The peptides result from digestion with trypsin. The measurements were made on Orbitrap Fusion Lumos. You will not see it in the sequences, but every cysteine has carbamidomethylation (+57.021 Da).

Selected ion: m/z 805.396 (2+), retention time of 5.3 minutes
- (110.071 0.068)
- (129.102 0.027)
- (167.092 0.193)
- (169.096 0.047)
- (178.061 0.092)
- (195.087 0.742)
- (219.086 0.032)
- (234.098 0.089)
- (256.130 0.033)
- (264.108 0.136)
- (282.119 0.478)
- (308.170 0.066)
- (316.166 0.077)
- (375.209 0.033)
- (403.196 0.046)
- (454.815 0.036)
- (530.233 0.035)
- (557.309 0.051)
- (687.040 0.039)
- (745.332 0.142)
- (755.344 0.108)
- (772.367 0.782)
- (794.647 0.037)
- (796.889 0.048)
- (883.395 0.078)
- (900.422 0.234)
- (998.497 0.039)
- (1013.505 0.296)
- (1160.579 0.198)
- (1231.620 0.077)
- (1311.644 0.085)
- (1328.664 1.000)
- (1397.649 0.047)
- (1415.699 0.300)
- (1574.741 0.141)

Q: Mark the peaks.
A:
772.367 y7
900.422 y8 +Q
1013.505 y9 +L
1160.579 y10 +F
1231.620 y11 +A
1328.664 y12 +P
1415.699 y13 +S
195.087 b2 +GH
282.119 b3 +S
530.233 y5-NH3
755.344 y7-NH3
883.395 y8-NH3
1311.644 y12-NH3
264.108 b3-H2O
167.092 a2
169.096 int PA
256.130 int SPA
316.166 int PAF
403.196 int SPAF
557.309 int PAFLQ
110.071 Imm-H

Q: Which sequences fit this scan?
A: GHSPAFLQPQNGNSR
Reliability: 99%
Other candidates: -